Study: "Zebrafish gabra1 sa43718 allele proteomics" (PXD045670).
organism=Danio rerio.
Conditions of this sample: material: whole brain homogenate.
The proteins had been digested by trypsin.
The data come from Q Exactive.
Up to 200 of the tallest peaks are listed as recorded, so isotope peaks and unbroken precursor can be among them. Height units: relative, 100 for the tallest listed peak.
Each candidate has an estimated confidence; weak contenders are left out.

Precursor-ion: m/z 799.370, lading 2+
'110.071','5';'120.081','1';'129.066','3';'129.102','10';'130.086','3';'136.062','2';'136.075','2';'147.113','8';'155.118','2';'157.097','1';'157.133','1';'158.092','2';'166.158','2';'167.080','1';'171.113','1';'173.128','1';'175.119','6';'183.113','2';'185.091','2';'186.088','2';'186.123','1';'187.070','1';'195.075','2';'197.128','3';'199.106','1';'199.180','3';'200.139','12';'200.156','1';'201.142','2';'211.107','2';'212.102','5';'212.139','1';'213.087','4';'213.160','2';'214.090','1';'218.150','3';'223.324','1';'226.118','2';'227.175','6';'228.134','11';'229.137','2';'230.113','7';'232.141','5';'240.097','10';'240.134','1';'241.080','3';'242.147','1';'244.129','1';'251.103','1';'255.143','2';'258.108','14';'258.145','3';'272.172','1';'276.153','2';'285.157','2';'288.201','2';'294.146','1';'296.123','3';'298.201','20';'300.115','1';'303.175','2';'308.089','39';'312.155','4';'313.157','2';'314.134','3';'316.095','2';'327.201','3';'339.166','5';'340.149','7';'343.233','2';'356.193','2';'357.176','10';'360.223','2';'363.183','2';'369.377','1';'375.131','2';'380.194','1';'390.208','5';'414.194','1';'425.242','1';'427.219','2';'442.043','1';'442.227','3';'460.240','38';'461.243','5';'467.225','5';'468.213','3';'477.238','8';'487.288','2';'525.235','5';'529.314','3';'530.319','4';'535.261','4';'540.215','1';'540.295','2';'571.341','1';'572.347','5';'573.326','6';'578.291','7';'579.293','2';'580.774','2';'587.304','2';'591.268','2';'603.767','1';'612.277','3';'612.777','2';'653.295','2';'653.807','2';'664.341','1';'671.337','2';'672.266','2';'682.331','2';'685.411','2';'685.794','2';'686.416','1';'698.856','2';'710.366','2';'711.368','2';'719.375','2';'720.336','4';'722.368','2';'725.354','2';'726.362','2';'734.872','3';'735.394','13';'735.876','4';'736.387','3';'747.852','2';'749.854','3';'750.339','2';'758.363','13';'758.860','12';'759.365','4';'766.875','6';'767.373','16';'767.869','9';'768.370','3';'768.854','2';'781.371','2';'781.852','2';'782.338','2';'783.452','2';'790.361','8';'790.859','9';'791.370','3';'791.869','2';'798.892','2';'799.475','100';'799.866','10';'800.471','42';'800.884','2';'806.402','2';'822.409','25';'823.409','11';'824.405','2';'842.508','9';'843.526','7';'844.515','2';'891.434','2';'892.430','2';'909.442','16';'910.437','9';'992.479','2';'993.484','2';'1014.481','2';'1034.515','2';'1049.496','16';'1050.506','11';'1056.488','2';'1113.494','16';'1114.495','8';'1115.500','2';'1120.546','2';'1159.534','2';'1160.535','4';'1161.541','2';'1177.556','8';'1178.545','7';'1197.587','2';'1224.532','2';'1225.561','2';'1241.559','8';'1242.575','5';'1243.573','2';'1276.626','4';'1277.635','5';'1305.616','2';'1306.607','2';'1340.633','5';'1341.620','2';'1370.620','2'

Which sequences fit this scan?
QEVQGM[+15.9949]SPFTSSAGR (0.99)

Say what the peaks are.
175.12 y1 | 232.14 y2 | 303.18 y3 | 390.21 y4 | 477.24 y5 | 578.29 y6 | 725.35 y7 | 363.18 y7^2 | 822.41 y8 | 909.44 y9 | 1056.49 y10 | 1113.49 y11 | 1241.56 y12 | 1340.63 y13 | 258.11 b2 | 357.18 b3 | 158.09 y1-NH3 | 891.43 y9-H2O | 892.43 y9-NH3 | 992.48 y10-CH4SO | 1049.50 y11-CH4SO | 1177.56 y12-CH4SO | 1224.53 y12-NH3 | 612.28 y12-H2O^2 | 1276.63 y13-CH4SO | 240.10 b2-H2O | 241.08 b2-NH3 | 339.17 b3-H2O | 340.15 b3-NH3 | 467.23 b4-H2O | 468.21 b4-NH3 | 525.24 b5-NH3 | 672.27 b6-NH3 | 230.11 a2 | 767.37 precursor-CH4SO^2 | 790.36 precursor-H2O^2 | 790.86 precursor-NH3^2 | 285.16 int VQG | 120.08 imm. F | 579.29 y6 isotope | 612.78 y12-H2O^2 isotope | 726.36 y7 isotope | 767.87 precursor-CH4SO^2 isotope | 768.37 precursor-CH4SO^2 2nd isotope | 823.41 y8 isotope | 824.41 y8 2nd isotope | 993.48 y10-CH4SO isotope | 1050.51 y11-CH4SO isotope | 1114.50 y11 isotope | 1115.50 y11 2nd isotope | 1277.64 y13-CH4SO isotope

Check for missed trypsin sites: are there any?
No.

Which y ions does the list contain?
y1, y2, y3, y4, y5, y6, y7, y8, y9, y10, y11, y12 and y13.

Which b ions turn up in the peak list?
b2 and b3.

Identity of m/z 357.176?
At m/z 357.176: b3, corresponding to the first 3 residues (QEV), charge 1+.